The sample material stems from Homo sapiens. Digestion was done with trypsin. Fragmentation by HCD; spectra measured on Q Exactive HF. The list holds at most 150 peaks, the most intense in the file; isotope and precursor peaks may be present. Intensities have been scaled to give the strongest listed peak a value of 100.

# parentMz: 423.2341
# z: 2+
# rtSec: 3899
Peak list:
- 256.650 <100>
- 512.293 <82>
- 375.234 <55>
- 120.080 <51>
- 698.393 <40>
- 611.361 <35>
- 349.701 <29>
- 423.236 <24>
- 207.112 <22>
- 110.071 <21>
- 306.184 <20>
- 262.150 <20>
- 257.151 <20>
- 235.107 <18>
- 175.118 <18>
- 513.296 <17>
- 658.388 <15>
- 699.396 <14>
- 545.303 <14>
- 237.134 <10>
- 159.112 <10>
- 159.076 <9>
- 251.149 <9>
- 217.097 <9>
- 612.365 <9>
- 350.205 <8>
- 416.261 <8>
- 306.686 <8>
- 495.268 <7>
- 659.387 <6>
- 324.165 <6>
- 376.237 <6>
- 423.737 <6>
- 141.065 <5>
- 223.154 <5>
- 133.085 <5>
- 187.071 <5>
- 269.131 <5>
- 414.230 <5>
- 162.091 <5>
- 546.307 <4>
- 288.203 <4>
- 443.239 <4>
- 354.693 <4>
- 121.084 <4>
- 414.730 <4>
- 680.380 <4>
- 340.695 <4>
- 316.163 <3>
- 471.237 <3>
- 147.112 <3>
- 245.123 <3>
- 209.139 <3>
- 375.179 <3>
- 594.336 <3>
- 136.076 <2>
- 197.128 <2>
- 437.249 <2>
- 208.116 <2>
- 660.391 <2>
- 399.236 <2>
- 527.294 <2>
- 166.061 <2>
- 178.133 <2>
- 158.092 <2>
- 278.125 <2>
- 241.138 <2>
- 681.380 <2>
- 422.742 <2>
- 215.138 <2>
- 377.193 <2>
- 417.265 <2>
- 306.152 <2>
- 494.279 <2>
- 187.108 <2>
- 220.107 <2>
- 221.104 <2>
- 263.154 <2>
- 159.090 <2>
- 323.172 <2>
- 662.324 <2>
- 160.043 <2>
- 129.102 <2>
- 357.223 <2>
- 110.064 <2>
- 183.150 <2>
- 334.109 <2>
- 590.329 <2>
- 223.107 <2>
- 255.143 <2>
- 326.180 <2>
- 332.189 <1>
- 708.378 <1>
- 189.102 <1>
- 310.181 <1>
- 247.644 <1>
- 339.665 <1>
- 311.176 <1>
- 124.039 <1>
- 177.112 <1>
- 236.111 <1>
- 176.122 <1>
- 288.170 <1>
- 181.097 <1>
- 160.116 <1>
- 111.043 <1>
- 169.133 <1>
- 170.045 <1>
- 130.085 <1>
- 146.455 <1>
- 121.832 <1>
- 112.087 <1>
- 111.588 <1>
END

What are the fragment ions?
m/z 175.12: y1 +R
m/z 262.15: y2 +S
m/z 375.23: y3 +I
m/z 512.29: y4 +H
m/z 256.65: y4++
m/z 611.36: y5 +V
m/z 306.18: y5++
m/z 698.39: y6 +S
m/z 349.70: y6++
m/z 235.11: b2 +FS
m/z 471.24: b4 +VH
m/z 158.09: y1-NH3
m/z 245.12: y2-NH3
m/z 357.22: y3-H2O
m/z 494.28: y4-H2O
m/z 495.27: y4-NH3
m/z 247.64: y4-H2O++
m/z 594.34: y5-NH3
m/z 680.38: y6-H2O
m/z 340.70: y6-H2O++
m/z 217.10: b2-H2O
m/z 316.16: b3-H2O
m/z 207.11: a2
m/z 443.24: a4
m/z 414.23: parent-H2O++
m/z 423.24: parent++
m/z 159.11: internal SV-CO
m/z 187.11: internal SV
m/z 209.14: internal VH-CO
m/z 223.15: internal HI-CO
m/z 237.13: internal VH
m/z 251.15: internal HI
m/z 324.17: internal SVH
m/z 437.25: internal SVHI
m/z 110.07: immonium H
m/z 112.09: immonium R-NH3
m/z 120.08: immonium F
m/z 121.08: immonium F iso1
m/z 160.12: internal SV-CO iso1
m/z 176.12: y1 iso1
m/z 208.12: a2 iso1
m/z 236.11: b2 iso1
m/z 257.15: y4++ iso1
m/z 263.15: y2 iso1
m/z 306.69: y5++ iso1
m/z 350.21: y6++ iso1
m/z 376.24: y3 iso1
m/z 414.73: parent-H2O++ iso1
m/z 423.74: parent++ iso1
m/z 513.30: y4 iso1
m/z 612.37: y5 iso1
m/z 681.38: y6-H2O iso1
m/z 699.40: y6 iso1

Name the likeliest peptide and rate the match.
FSVHISR (99%)

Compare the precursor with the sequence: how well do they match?
That is an error of -2.2 ppm, since the calculated m/z is 423.2350.

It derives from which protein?
Nucleoside diphosphate kinase, mitochondrial (NME4, O00746), residues 141 to 147.